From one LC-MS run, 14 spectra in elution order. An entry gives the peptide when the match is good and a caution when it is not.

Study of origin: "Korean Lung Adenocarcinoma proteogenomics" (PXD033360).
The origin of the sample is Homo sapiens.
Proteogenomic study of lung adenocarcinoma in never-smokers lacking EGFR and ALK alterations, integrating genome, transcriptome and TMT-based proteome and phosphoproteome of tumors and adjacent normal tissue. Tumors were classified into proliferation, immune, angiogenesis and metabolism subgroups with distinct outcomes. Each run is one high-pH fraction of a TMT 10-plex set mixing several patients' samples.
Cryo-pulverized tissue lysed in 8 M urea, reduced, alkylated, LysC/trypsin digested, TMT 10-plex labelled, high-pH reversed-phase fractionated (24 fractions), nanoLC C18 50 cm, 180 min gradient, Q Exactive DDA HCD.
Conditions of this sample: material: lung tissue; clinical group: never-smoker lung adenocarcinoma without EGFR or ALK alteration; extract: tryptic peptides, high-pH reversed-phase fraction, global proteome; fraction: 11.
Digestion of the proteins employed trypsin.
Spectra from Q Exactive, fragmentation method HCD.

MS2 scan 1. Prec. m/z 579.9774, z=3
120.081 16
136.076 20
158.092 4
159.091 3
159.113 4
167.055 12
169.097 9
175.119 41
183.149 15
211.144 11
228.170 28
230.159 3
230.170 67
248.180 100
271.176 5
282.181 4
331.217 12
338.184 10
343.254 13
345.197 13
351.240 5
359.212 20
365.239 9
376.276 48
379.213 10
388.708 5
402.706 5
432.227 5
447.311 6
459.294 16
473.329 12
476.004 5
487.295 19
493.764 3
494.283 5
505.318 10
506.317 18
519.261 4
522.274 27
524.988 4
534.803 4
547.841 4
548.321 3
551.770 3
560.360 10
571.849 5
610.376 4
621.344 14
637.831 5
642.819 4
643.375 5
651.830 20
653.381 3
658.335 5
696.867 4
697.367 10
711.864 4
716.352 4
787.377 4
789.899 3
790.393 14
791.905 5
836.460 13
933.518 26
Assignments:
175.119 y1+ +R
836.460 y8+
933.518 y9+ +P
696.867 y13++
345.197 b1+ +(+229.16)-D
432.227 b2+ +S
519.261 b3+ +S
338.184 b4++ +R
402.706 b5++ +E
551.770 b9++
651.830 b11++ +LS
158.092 y1-NH3+
271.176 y2-NH3+
658.335 b4-NH3+
787.377 b5-NH3+
642.819 b11-H2O++
716.352 b12-H2O++
120.081 immonium F
230.170 cleaved tag
697.367 y13++ 13C
Peptide candidates:
1. (+229.16)-DSSREPGGSLSFLR via the M+1 peak - 99%
Modifications: a TMT 6/10/11-plex tag on the N-terminus; Share of listed intensity explained: 33%; Backbone bonds with an ion: 9 of 13; Organism: Homo sapiens; Neutral mass: 1736.910 Da (M+1 peak); Order not shown by the fragments: G7-S9, L10-S11, F12-L13

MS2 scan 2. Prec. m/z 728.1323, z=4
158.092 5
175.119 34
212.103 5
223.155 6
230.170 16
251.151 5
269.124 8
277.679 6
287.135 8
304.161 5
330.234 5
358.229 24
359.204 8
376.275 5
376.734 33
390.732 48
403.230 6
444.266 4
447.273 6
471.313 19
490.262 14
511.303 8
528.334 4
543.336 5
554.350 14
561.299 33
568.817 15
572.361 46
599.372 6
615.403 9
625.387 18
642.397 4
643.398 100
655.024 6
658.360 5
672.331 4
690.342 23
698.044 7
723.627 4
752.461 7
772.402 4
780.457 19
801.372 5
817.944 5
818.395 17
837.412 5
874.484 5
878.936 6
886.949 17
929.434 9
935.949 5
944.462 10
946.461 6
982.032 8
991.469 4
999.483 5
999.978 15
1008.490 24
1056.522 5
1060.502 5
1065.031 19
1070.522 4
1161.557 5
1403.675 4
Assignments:
175.119 y1+ +R
304.161 y2+ +E
403.230 y3+ +V
490.262 y4+ +S
561.299 y5+ +A
690.342 y6+ +E
818.395 y7+ +Q
946.461 y8+ +Q
1060.502 y9+ +N
1161.557 y10+ +T
1403.675 y12+ +EL
837.412 y14++ +NR
886.949 y15++ +V
944.462 y16++ +D
1008.490 y17++ +Q
1065.031 y18++ +L
358.229 b1+ +(+229.16)-Q
471.313 b2+ +L
572.361 b3+ +T
643.398 b4+ +A
780.457 b5+ +H
390.732 b5++
447.273 b6++ +L
511.303 b7++ +Q
568.817 b8++ +D
817.944 b12++
874.484 b13++ +L
982.032 b15++ +TN
655.024 b15+++
158.092 y1-NH3+
287.135 y2-NH3+
672.331 y6-H2O+
801.372 y7-NH3+
929.434 y8-NH3+
935.949 y16-NH3++
999.483 y17-H2O++
999.978 y17-NH3++
1056.522 y18-NH3++
554.350 b3-H2O+
625.387 b4-H2O+
330.234 a1+
615.403 a4+
752.461 a5+
723.627 precursor-NH3++++
223.155 int HL-CO
251.151 int HL
230.170 cleaved tag
Peptide candidates:
1. (+229.16)-QLTAHLQDVNRELTNQQEASVER via the M+1 peak - 99%
Modifications: a TMT 6/10/11-plex tag on the N-terminus; Share of listed intensity explained: 85%; Backbone bonds with an ion: 21 of 22; Organism: Homo sapiens; Neutral mass: 2908.500 Da (M+1 peak); Order not shown by the fragments: N10-R11

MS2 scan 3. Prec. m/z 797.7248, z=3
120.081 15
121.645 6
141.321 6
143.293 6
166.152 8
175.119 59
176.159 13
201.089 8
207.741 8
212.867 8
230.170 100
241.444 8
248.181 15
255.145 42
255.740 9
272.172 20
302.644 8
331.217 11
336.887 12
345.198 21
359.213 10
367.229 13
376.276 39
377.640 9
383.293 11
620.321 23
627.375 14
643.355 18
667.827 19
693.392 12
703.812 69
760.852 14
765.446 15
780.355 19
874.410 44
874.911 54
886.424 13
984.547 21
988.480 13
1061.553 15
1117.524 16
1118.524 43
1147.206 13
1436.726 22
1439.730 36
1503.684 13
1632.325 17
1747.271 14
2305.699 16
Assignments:
175.119 y1+ +R
272.172 y2+ +P
643.355 y6+
984.547 y9+ +IVE
345.198 b1+ +(+229.16)-D
620.321 b3+ +FQ
780.355 b4+ +C(+57.02)
703.812 b9++
874.410 b12++ +IVE
255.145 y2-NH3+
120.081 immonium F
230.170 cleaved tag
874.911 b12++ 13C
Peptide candidates:
1. (+229.16)-DFQC(+57.02)PREEDIVEVQGSPR via the M+1 peak - 90%
Modifications: a TMT 6/10/11-plex tag on the N-terminus and carbamidomethylation on C4; Share of listed intensity explained: 50%; Backbone bonds with an ion: 7 of 17; Organism: Homo sapiens; Neutral mass: 2390.153 Da (M+1 peak); Order not shown by the fragments: F2-Q3, P5-D9, I10-E12, V13-S16

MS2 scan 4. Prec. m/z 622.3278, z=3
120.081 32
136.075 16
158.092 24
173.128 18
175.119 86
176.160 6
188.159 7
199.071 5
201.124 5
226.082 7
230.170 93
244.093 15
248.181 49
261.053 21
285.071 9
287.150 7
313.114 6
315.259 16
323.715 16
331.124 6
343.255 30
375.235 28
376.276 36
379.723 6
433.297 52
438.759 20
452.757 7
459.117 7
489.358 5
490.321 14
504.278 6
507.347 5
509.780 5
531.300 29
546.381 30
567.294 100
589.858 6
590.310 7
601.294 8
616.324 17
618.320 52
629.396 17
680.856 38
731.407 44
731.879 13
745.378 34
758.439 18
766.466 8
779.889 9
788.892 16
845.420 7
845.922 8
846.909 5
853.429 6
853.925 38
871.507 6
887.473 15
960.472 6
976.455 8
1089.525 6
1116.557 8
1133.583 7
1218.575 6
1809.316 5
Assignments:
175.119 y1+ +R
375.235 y3+ +SI
504.278 y4+ +E
618.320 y5+ +N
731.407 y6+ +I
960.472 y8+ +ND
1089.525 y9+ +E
1218.575 y10+ +E
343.255 b1+ +(+229.16)-L
490.321 b2+ +F
323.715 b3++ +R
452.757 b5++ +EE
509.780 b6++ +N
1133.583 b7+ +D
567.294 b7++
680.856 b9++ +IN
745.378 b10++ +E
788.892 b11++ +S
158.092 y1-NH3+
601.294 y5-NH3+
629.396 b3-NH3+
758.439 b4-NH3+
379.723 b4-NH3++
887.473 b5-NH3+
1116.557 b7-NH3+
779.889 b11-H2O++
315.259 a1+
616.324 precursor-NH3+++
173.128 int SI-CO
201.124 int SI
226.082 int EN-H2O
244.093 int EN
313.114 int NES-H2O
331.124 int NES
120.081 immonium F
230.170 cleaved tag
Peptide candidates:
1. (+229.16)-LFREENDINESIR via the M+1 peak - 90%
Modifications: a TMT 6/10/11-plex tag on the N-terminus; Share of listed intensity explained: 66%; Backbone bonds with an ion: 12 of 12; Organism: Homo sapiens; Neutral mass: 1863.962 Da (M+1 peak); Order not shown by the fragments: none

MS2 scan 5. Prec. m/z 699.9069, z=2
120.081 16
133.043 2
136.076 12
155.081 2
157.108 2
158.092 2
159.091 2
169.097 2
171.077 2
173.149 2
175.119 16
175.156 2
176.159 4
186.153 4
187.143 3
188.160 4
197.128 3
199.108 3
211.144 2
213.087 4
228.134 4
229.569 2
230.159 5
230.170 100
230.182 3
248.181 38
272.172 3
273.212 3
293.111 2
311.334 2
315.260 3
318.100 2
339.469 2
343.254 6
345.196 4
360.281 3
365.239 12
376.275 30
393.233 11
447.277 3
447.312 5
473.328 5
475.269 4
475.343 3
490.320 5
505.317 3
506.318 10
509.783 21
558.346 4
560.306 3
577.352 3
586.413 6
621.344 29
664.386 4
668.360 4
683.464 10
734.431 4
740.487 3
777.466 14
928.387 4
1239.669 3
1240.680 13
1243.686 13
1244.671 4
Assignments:
376.275 y1+ +K(+229.16)
490.320 y2+ +N
577.352 y3+ +S
664.386 y4+ +S
777.466 y5+ +L
393.233 b1+ +(+229.16)-Y
506.318 b2+ +L
621.344 b3+ +D
734.431 b4+ +L
365.239 a1+
136.076 immonium Y
230.170 cleaved tag
Peptide candidates:
1. (+229.16)-YLDLSSNK(+229.16) via the M+1 peak - 99%
Modifications: a TMT 6/10/11-plex tag on the N-terminus and a TMT 6/10/11-plex tag on K8; Share of listed intensity explained: 46%; Backbone bonds with an ion: 7 of 7; Neutral mass: 1397.799 Da (M+1 peak); Order not shown by the fragments: none

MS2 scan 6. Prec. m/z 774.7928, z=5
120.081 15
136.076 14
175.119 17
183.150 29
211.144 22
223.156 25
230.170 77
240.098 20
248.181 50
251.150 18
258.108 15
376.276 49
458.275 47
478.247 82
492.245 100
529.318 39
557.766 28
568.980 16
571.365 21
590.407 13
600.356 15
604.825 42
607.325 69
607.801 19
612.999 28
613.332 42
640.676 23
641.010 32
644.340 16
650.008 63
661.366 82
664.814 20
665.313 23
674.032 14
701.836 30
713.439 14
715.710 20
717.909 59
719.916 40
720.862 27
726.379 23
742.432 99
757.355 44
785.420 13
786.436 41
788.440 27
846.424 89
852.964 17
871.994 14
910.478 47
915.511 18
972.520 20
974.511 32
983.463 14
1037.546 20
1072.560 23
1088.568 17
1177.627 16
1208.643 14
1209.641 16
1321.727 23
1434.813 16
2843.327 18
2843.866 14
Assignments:
376.276 y1+ +K(+229.16)
1208.643 y8+
604.825 y8++
1321.727 y9+ +I
661.366 y9++
1434.813 y10+ +I
717.909 y10++
786.436 y11++ +H
972.520 y15++
1072.560 y17++ +AE
1177.627 y19++ +PL
785.420 y19+++
571.365 b3+ +(+229.16)-EVL
846.424 b5+ +C(+57.02)D
492.245 b6++ +H
557.766 b7++ +M
664.814 b9++ +VD
757.355 b11++ +GQ
136.076 immonium Y
230.170 cleaved tag
665.313 b9++ 13C
1209.641 y8+ 13C
Peptide candidates:
1. (+229.16)-EVLC(+57.02)DHMVDGQPLAEDSGLHIIAAC(+57.02)NPYRK(+229.16) via the M+3 peak - 90%
Modifications: a TMT 6/10/11-plex tag on the N-terminus, carbamidomethylation on C4, carbamidomethylation on C25 and a TMT 6/10/11-plex tag on K30; Share of listed intensity explained: 41%; Backbone bonds with an ion: 13 of 29; Organism: Homo sapiens; Neutral mass: 3868.928 Da (M+3 peak); Order not shown by the fragments: E1-L3, C4-D5, V8-D9, G10-Q11, P12-L13, A14-E15, D16-L19, A23-R29

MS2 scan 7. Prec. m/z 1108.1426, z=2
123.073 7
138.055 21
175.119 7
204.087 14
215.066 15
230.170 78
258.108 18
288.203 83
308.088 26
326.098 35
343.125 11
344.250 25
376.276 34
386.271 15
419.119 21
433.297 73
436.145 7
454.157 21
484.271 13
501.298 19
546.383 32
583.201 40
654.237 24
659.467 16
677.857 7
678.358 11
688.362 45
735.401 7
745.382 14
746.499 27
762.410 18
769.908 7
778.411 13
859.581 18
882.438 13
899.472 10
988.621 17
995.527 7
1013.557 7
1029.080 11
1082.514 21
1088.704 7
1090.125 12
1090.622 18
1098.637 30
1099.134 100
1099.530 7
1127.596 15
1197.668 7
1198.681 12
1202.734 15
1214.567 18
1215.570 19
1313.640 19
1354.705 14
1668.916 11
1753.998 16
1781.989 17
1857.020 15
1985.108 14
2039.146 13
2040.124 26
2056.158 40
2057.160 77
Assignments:
376.276 y1+ +K(+229.16)
433.297 y2+ +G
546.383 y3+ +L
659.467 y4+ +L
746.499 y5+ +S
859.581 y6+ +L
988.621 y7+ +E
1202.734 y9+ +N(+0.98)V
386.271 b1+ +(+229.16)-R
501.298 b2+ +D
762.410 b4+ +FN
899.472 b5+ +H
1127.596 b7+ +IN(+0.98)
678.358 b9++ +VE
778.411 b11++ +LS
1668.916 b12+ +L
1781.989 b13+ +L
484.271 b2-NH3+
745.382 b4-NH3+
882.438 b5-NH3+
995.527 b6-NH3+
769.908 b11-NH3++
1098.637 precursor-H2O++
1099.134 precursor-NH3++
230.170 cleaved tag
Peptide candidates:
1. (+229.16)-RDFNHIN(+0.98)VELSLLGK(+229.16) via the M+1 peak - 65%
2. (+229.16)-RDFNHINVELSLLGK(+229.16) via the M+2 peak - 25%
A deamidated peptide is hard to tell from a heavier isotope of the unmodified one.
Organism: Homo sapiens; Neutral mass: 2214.271 Da (M+1 peak)

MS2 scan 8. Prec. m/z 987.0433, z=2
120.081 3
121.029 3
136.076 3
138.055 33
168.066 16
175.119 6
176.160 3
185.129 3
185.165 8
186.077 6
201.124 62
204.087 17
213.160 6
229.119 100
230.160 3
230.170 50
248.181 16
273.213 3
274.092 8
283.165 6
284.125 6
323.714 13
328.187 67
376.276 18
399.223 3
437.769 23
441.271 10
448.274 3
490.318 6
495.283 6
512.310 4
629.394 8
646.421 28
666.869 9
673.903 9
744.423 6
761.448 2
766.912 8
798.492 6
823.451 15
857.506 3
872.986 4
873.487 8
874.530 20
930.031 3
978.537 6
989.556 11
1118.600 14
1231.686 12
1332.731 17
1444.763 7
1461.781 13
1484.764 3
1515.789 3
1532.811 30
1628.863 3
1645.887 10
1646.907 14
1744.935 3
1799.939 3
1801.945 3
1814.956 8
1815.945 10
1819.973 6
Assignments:
376.276 y1+ +K(+229.16)
490.318 y2+ +N
646.421 y3+ +R
761.448 y4+ +D
874.530 y5+ +L
989.556 y6+ +D
1118.600 y7+ +E
1231.686 y8+ +L
1332.731 y9+ +T
666.869 y9++
1461.781 y10+ +E
1532.811 y11+ +A
766.912 y11++
1645.887 y12+ +I
823.451 y12++
872.986 y13++ +V
229.119 b2+ +DI
328.187 b3+ +V
441.271 b4+ +I
512.310 b5+ +A
629.394 y3-NH3+
744.423 y4-NH3+
857.506 y5-NH3+
1515.789 y11-NH3+
1628.863 y12-NH3+
201.124 a2+
978.537 precursor-NH3++
185.129 int IA
185.165 int IV-CO
213.160 int IV
230.170 cleaved tag
Peptide candidates:
1. DIVIAETLEDLDRNK(+229.16) - 99%
Modifications: a TMT 6/10/11-plex tag on K15; Precursor error: +2.1 ppm; Share of listed intensity explained: 68%; Backbone bonds with an ion: 13 of 14; Organism: Homo sapiens; Neutral mass: 1972.072 Da; Order not shown by the fragments: D1-I2

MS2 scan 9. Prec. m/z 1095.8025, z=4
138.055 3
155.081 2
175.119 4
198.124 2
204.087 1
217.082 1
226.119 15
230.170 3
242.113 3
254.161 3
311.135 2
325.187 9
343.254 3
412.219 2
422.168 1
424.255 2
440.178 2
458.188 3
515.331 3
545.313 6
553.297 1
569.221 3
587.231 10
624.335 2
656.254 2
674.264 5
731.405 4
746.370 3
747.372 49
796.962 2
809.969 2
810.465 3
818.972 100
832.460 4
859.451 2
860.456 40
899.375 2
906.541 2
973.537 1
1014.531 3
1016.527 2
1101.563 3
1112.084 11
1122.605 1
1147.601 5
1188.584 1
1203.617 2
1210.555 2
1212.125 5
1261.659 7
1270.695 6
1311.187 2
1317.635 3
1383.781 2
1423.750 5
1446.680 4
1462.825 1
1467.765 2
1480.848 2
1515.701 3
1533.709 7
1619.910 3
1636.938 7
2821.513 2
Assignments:
175.119 y1+ +R
515.331 y4+ +LVQ
731.405 y6+ +SE
973.537 y8+ +LE
1270.695 y11+ +PTV
1383.781 y12+ +L
1636.938 y14+ +PR
818.972 y14++
1112.084 y20++
1147.601 y21++ +A
1212.125 y22++ +E
1261.659 y23++ +V
1311.187 y24++ +V
1423.750 y26++ +PQ
343.254 b1+ +(+229.16)-L
545.313 b3+ +SD
747.372 b5+ +SD
860.456 b6+ +I
1014.531 b8+ +PG
1101.563 b9+ +S
1188.584 b10+ +S
1317.635 b11+ +E
1446.680 b12+ +E
1533.709 b13+ +S
1619.910 y14-NH3+
809.969 y14-H2O++
810.465 y14-NH3++
1203.617 y22-NH3++
1515.701 b13-H2O+
832.460 a6+
155.081 int PG
198.124 int PQ-CO
217.082 int SE
226.119 int PQ
242.113 int PGS
254.161 int PR
325.187 int PQV
412.219 int SPQV
424.255 int PQVV
458.188 int PGSSE
553.297 int PQVVE
587.231 int PGSSEE
624.335 int PQVVEA
230.170 cleaved tag
Peptide candidates:
1. (+229.16)-LSDSDIPGSSEESPQVVEAPGTESDPRLPTVLESELVQR via the M+1 peak - 90%
Modifications: a TMT 6/10/11-plex tag on the N-terminus; Share of listed intensity explained: 89%; Backbone bonds with an ion: 22 of 38; Organism: Homo sapiens; Neutral mass: 4379.181 Da (M+1 peak); Order not shown by the fragments: S2-D3, S4-D5, P7-G8, P14-Q15, P20-D25, P26-R27, P29-V31, L32-E33, S34-E35, L36-Q38

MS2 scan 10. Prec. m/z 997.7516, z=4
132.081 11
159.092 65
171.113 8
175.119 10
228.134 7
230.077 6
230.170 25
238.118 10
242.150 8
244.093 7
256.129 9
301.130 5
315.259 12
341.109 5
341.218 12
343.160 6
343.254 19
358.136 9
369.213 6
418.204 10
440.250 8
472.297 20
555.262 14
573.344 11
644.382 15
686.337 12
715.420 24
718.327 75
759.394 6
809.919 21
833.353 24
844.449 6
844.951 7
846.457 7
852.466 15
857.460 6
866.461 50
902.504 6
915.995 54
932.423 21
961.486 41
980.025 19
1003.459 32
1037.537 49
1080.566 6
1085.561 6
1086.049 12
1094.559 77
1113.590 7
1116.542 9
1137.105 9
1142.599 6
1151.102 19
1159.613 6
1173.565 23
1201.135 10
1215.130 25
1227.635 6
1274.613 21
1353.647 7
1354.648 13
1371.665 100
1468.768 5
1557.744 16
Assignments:
175.119 y1+ +R
418.204 y3+ +NE
555.262 y4+ +H
718.327 y5+ +Y
833.353 y6+ +D
932.423 y7+ +V
1003.459 y8+ +A
1116.542 y9+ +L
1173.565 y10+ +G
1274.613 y11+ +T
1371.665 y12+ +P
686.337 y12++
1557.744 y13+ +W
343.254 b1+ +(+229.16)-I
472.297 b2+ +E
573.344 b3+ +T
644.382 b4+ +A
715.420 b5+ +A
846.457 b6+ +M
961.486 b7+ +D
759.394 b12++
809.919 b13++ +T
866.461 b14++ +L
915.995 b15++ +V
980.025 b16++ +Q
1037.537 b17++ +D
1094.559 b18++ +N
1151.102 b19++ +I
1215.130 b20++ +Q
1353.647 y12-H2O+
1354.648 y12-NH3+
857.460 b14-H2O++
1085.561 b18-H2O++
1086.049 b18-NH3++
1142.599 b19-NH3++
315.259 a1+
171.113 int GL
228.134 int VQ
230.077 int DN
238.118 int PTG-H2O
242.150 int IQ
244.093 int QD
256.129 int PTG
301.130 int YH
341.218 int LVQ
343.160 int VQD
358.136 int QDN
369.213 int PTGL
440.250 int PTGLA
159.092 immonium W
230.170 cleaved tag
Peptide candidates:
1. (+229.16)-IETAAMDGTLRETLVQDNIQWPTGLAVDYHNER via the M+2 peak - 95%
Modifications: a TMT 6/10/11-plex tag on the N-terminus; Share of listed intensity explained: 91%; Backbone bonds with an ion: 27 of 32; Organism: Homo sapiens; Neutral mass: 3986.977 Da (M+2 peak); Order not shown by the fragments: G8-E12, N31-E32

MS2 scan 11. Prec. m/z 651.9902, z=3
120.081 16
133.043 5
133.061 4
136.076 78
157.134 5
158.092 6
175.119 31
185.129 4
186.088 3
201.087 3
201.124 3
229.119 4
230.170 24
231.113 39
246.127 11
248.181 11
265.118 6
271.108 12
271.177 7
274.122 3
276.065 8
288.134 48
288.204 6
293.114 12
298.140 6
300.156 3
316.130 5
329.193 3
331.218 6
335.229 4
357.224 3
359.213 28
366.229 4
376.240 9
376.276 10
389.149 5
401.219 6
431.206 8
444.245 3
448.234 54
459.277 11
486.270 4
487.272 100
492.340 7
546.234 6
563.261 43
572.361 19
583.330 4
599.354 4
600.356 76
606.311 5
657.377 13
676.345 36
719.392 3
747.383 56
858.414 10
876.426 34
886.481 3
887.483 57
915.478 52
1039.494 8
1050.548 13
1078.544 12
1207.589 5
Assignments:
175.119 y1+ +R
288.204 y2+ +L
448.234 y3+ +C(+57.02)
563.261 y4+ +D
676.345 y5+ +L
747.383 y6+ +A
876.426 y7+ +E
1039.494 y8+ +Y
359.213 b1+ +(+229.16)-E
487.272 b2+ +Q
600.356 b3+ +L
657.377 b4+ +G
915.478 b6+ +E(-18.01)F
1078.544 b7+ +Y
1207.589 b8+ +E
158.092 y1-NH3+
271.177 y2-NH3+
431.206 y3-NH3+
546.234 y4-NH3+
858.414 y7-H2O+
583.330 b3-NH3+
331.218 a1+
459.277 a2+
572.361 a3+
887.483 a6+
1050.548 a7+
157.134 int AL-CO
185.129 int AL
201.087 int EA
201.124 int LD-CO
229.119 int LD
246.127 int C(+57.02)L-CO
265.118 int YE-CO
274.122 int C(+57.02)L
276.065 int DC(+57.02)
293.114 int YE
300.156 int ALD
316.130 int GE(-18.01)F
389.149 int LDC(+57.02)
120.081 immonium F
133.043 immonium C(cam)
136.076 immonium Y
230.170 cleaved tag
Peptide candidates:
1. (+229.16)-EQLGE(-18.01)FYEALDC(+57.02)LR - 90%
Modifications: a TMT 6/10/11-plex tag on the N-terminus, dehydration on E5 and carbamidomethylation on C12; Precursor error: -0.9 ppm; Share of listed intensity explained: 82%; Backbone bonds with an ion: 12 of 13; Organism: Homo sapiens; Neutral mass: 1952.949 Da; Order not shown by the fragments: E5-F6

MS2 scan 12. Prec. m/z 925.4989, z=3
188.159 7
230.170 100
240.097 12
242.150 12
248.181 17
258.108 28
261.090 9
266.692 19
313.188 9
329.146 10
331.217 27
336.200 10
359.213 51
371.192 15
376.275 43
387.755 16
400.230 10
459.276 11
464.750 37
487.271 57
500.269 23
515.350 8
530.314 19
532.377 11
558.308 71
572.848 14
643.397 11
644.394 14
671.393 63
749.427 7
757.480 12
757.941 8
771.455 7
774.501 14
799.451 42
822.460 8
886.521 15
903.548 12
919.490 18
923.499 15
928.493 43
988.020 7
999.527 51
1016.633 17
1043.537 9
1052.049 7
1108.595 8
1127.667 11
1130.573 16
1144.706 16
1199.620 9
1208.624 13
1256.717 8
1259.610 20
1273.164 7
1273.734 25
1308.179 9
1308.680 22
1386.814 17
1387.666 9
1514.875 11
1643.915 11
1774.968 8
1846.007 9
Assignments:
376.275 y1+ +K(+229.16)
532.377 y2+ +R
266.692 y2++
331.217 y3++ +E
774.501 y4+ +L
387.755 y4++
903.548 y5+ +E
1016.633 y6+ +L
572.848 y7++ +Q
1273.734 y8+ +E
1386.814 y9+ +L
1514.875 y10+ +Q
757.941 y10++
1643.915 y11+ +E
822.460 y11++
1774.968 y12+ +M
1846.007 y13+ +A
923.499 y13++
988.020 y14++ +E
1052.049 y15++ +Q
1108.595 y16++ +L
359.213 b1+ +(+229.16)-E
487.271 b2+ +Q
558.308 b3+ +A
671.393 b4+ +L
799.451 b5+ +Q
928.493 b6+ +E
999.527 b7+ +A
1130.573 b8+ +M
1259.610 b9+ +E
1387.666 b10+ +Q
1199.620 b18++
515.350 y2-NH3+
644.394 y3-NH3+
757.480 y4-NH3+
886.521 y5-NH3+
1127.667 y7-NH3+
749.427 y10-NH3++
1043.537 y15-NH3++
459.276 a2+
530.314 a3+
643.397 a4+
771.455 a5+
919.490 precursor-NH3+++
240.097 int QE-H2O
242.150 int LQ
258.108 int QE
261.090 int ME
313.188 int QAL
329.146 int QEA
371.192 int LQE
230.170 cleaved tag
Peptide candidates:
1. (+229.16)-EQALQEAMEQLEQLELERK(+229.16) via the M+1 peak - 99%
Modifications: a TMT 6/10/11-plex tag on the N-terminus and a TMT 6/10/11-plex tag on K19; Share of listed intensity explained: 86%; Backbone bonds with an ion: 18 of 18; Organism: Homo sapiens; Neutral mass: 2773.475 Da (M+1 peak); Order not shown by the fragments: none

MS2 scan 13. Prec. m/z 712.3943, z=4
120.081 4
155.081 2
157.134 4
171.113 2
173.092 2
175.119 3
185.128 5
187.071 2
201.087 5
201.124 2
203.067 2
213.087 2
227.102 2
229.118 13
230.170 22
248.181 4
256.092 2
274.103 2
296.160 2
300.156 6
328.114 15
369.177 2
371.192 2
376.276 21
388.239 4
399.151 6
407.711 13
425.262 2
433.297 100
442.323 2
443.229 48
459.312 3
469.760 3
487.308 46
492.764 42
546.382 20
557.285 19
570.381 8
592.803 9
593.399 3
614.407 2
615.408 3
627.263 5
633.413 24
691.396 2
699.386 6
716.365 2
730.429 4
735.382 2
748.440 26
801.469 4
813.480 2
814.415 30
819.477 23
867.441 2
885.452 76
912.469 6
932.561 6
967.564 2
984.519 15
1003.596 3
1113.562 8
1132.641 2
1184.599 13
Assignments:
175.119 y1+ +R
912.469 y8+
442.323 b2+ +(+229.16)-LV
570.381 b3+ +Q
813.480 b5+ +WG
967.564 b7+ +PG
120.081 immonium F
230.170 cleaved tag
Peptide candidates:
1. (+229.16)-LVQWGPGLVALQEAEIPEHFGAVR via the M+1 peak - 25%
2. (+229.16)-GYGYGQGAGTLSTDK(+229.16)GESLGIK(+229.16) - 5%
The fragments do not clearly separate these candidates.
Neutral mass: 2845.548 Da (M+1 peak)

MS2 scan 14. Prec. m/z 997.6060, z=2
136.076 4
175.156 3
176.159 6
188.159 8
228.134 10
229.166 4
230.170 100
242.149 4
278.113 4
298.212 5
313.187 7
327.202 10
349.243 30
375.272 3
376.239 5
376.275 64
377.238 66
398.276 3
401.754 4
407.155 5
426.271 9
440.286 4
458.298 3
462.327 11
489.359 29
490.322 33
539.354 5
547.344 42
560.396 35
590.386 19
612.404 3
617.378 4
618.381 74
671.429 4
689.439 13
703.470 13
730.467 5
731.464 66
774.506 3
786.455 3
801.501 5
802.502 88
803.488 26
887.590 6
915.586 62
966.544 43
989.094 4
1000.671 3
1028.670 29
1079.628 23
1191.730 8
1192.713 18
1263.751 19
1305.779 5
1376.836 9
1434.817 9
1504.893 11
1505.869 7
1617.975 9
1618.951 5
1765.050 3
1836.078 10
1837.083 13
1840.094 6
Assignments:
376.275 y1+ +K(+229.16)
489.359 y2+ +L
560.396 y3+ +A
689.439 y4+ +E
803.488 y5+ +N
966.544 y6+ +Y
1079.628 y7+ +I
1192.713 y8+ +L
1263.751 y9+ +A
1376.836 y10+ +L
1504.893 y12+ +GA
1617.975 y13+ +L
377.238 b1+ +(+229.16)-F
490.322 b2+ +L
547.344 b3+ +G
618.381 b4+ +A
731.464 b5+ +L
802.502 b6+ +A
915.586 b7+ +L
1028.670 b8+ +I
1191.730 b9+ +Y
1305.779 b10+ +N
1434.817 b11+ +E
1618.951 b13+ +AL
671.429 y4-H2O+
786.455 y5-NH3+
349.243 a1+
462.327 a2+
590.386 a4+
703.470 a5+
774.506 a6+
887.590 a7+
1000.671 a8+
989.094 precursor-NH3++
242.149 int LGA
278.113 int YN
298.212 int LAL
313.187 int GALA
407.155 int YNE
136.076 immonium Y
230.170 cleaved tag
Peptide candidates:
1. (+229.16)-FLGALALIYNEALK(+229.16) - 99%
Modifications: a TMT 6/10/11-plex tag on the N-terminus and a TMT 6/10/11-plex tag on K14; Precursor error: -2.2 ppm; Share of listed intensity explained: 88%; Backbone bonds with an ion: 13 of 13; Organism: Homo sapiens; Neutral mass: 1993.197 Da; Order not shown by the fragments: none